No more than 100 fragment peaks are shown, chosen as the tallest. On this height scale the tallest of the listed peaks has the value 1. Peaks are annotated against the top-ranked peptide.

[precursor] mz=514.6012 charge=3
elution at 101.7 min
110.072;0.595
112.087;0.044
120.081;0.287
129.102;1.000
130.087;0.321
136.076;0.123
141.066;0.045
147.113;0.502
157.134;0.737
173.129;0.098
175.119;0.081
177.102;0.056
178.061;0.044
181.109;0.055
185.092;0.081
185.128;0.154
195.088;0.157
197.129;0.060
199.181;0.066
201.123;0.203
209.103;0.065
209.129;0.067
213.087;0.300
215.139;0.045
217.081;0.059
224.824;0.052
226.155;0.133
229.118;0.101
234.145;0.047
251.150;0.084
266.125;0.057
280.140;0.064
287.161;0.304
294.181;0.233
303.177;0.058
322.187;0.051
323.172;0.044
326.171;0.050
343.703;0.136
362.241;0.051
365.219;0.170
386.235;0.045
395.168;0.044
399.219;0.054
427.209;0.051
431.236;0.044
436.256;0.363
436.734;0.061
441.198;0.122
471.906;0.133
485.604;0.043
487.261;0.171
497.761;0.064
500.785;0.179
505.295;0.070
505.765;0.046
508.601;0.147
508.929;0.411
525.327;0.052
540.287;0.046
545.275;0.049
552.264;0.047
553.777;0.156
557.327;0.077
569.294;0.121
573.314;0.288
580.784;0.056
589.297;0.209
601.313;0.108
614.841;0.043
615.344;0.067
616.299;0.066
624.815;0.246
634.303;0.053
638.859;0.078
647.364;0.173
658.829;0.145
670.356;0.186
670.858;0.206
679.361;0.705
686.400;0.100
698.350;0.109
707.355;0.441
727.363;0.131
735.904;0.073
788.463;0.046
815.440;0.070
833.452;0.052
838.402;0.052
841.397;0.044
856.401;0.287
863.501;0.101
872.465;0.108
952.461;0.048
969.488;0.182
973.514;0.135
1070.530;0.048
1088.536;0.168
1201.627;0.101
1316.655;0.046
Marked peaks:
147.113: y1 +K
294.181: y2 +F
365.219: y3 +A
436.256: y4 +A
573.314: y5 +H
287.161: y5 2+
686.400: y6 +L
343.703: y6 2+
815.440: y7 +E
872.465: y8 +G
436.734: y8 2+
973.514: y9 +T
487.261: y9 2+
1088.536: y10 +D
1201.627: y11 +L
601.313: y11 2+
1316.655: y12 +D
658.829: y12 2+
707.355: y13 2+ +P
471.906: y13 3+
226.155: b2 +KP
569.294: b5 +DLD
727.363: b7 +TG
856.401: b8 +E
969.488: b9 +L
553.777: b10 2+ +H
589.297: b11 2+ +A
624.815: b12 2+ +A
698.350: b13 2+ +F
129.102: y1-H2O
130.087: y1-NH3
399.219: y7-H2O 2+
1070.530: y10-H2O
209.129: b2-NH3
323.172: b3-H2O
552.264: b5-NH3
838.402: b8-H2O
952.461: b9-NH3
580.784: b11-NH3 2+
616.299: b12-NH3 2+
508.601: precursor-H2O 3+
508.929: precursor-NH3 3+
181.109: internal-HA-CO
185.092: internal-PD-CO
201.123: internal-DL-CO
209.103: internal-HA
213.087: internal-PD
217.081: internal-DT
229.118: internal-DL
251.150: internal-LH
280.140: internal-HAA
322.187: internal-LHA
326.171: internal-PDL
427.209: internal-HAAF
441.198: internal-PDLD
110.072: H immonium
120.081: F immonium
Assignment: KPDLDTGELHAAFK (0.99)
Modifications: none
Formula: C69H108N18O22
Share of listed intensity explained: 68%
Bonds covered: 13 of 13
Protein's organism: Drosophila melanogaster
Precursor neutral mass: 1540.782 Da
Residues the ladder does not order: none

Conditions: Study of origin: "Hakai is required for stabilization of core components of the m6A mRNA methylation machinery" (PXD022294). Organism of origin: Drosophila melanogaster. Sample details: strain: S2R+; material: cells; genotype: control knockdown (lacZ dsRNA). Proteins were subjected to digestion with trypsin. MS instrument: Q Exactive Plus | fragmentation: HCD.